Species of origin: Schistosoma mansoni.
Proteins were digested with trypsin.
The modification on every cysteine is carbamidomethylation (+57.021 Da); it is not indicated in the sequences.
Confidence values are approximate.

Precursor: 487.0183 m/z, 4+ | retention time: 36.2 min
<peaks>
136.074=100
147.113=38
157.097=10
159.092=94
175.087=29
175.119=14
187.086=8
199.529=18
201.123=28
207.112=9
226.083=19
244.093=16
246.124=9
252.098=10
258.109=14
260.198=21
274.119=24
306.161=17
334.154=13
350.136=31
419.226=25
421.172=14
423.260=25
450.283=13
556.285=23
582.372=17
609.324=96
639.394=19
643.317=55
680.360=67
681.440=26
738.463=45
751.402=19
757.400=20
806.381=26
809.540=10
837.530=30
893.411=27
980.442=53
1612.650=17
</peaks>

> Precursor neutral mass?
By the relation M = (m/z − 1.00728) × 4, M is 1944.044 Da.

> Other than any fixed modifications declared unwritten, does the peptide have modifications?
No reportable modification.

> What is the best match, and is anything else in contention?
KRPTVVGVNENAAGEYIK (99%)

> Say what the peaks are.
{"136.074": "immonium Y", "147.113": "y1", "157.097": "int(VG)", "201.123": "int(TV)", "226.083": "int(NE-H2O)", "244.093": "int(NE)", "258.109": "int(AGE)", "260.198": "y2", "350.136": "int(GEY)", "421.172": "int(AGEY)", "423.260": "y3", "582.372": "b5", "609.324": "y5", "680.360": "y6", "681.440": "b6", "738.463": "b7", "751.402": "y7", "809.540": "a8", "837.530": "b8"}
Another precursor seems to contribute: GSFWSSYSHSANK [z=3] - y4 419.226, y5 556.285, y6 643.317, y7 806.381, y8 893.411, y9 980.442